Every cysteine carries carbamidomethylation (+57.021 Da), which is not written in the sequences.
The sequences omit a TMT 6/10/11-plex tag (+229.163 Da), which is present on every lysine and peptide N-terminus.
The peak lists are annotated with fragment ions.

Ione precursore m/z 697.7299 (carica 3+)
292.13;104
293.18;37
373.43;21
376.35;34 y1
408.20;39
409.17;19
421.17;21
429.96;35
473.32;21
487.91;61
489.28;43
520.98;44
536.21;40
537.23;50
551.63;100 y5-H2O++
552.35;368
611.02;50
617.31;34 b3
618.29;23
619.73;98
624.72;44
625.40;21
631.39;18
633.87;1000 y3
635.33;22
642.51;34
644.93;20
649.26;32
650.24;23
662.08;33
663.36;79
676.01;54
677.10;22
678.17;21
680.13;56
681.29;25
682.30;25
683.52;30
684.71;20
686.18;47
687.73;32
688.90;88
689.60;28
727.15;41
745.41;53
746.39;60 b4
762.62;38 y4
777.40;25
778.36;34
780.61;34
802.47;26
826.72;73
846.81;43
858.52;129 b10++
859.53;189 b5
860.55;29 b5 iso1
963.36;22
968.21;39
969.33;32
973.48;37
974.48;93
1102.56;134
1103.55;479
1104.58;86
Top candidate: EEEELLKEQEK
Match probability: 95%
PTMs: only the fixed ones | Matched intensity: 34% | Cleavages seen: 6 of 10 | Species: Homo sapiens | Precursor neutral mass: 2090.168 Da | Residues the ladder does not order: E1-E3, L6-K7, Q9-E10

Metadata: Sample species: Homo sapiens. Enzymatic digestion was performed using trypsin. Instrument and fragmentation method: Orbitrap Fusion Lumos, CID. Fragments were measured at unit resolution, so match them within 0.5 m/z.